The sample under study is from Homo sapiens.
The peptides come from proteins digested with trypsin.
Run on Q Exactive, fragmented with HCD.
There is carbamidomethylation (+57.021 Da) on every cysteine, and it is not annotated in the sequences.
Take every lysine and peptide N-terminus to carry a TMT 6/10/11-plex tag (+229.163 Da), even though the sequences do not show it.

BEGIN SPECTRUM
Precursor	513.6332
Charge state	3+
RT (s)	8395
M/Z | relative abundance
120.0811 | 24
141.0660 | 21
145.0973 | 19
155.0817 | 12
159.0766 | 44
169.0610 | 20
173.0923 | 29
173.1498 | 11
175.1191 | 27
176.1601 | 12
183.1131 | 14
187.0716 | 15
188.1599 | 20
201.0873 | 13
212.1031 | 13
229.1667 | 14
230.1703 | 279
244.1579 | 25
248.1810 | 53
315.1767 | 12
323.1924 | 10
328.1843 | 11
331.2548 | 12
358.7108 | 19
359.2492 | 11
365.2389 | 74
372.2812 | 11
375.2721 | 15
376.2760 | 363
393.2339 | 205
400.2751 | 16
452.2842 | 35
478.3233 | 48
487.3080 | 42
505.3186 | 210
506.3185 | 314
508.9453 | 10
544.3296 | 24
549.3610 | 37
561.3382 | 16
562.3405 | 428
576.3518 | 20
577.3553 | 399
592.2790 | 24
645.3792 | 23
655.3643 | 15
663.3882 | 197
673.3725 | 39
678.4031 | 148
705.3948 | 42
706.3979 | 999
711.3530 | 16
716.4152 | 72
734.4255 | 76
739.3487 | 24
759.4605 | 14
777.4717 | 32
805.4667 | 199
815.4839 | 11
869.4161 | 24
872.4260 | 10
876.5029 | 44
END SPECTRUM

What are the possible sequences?
- YLAEVATGEK	99%

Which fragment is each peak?
706.3979 b_4 | 562.3405 y_3 | 577.3553 b_3 | 376.2760 y_1 | 506.3185 b_2 | 230.1703 intact tag | 505.3186 y_2 | 393.2339 b_1 | 805.4667 b_5 | 663.3882 y_4 | 678.4031 a_4 | 734.4255 y_5 | 365.2389 a_1 | 716.4152 y_5-H2O | 478.3233 a_2 | 876.5029 b_6 | 159.0766 int. TG | 487.3080 y_2-H2O | 549.3610 a_3 | 777.4717 a_5 | 173.0923 int. AT | 244.1579 y_2-H2O++ | 544.3296 y_3-H2O | 645.3792 y_4-H2O | 141.0660 int. TG-H2O | 169.0610 int. GE-H2O | 358.7108 y_5-H2O++ | 145.0973 int. AT-CO | 187.0716 int. GE | 201.0873 int. AE | 155.0817 int. AT-H2O | 815.4839 y_6-H2O | 359.2492 y_1-NH3 | 323.1924 y_4-H2O++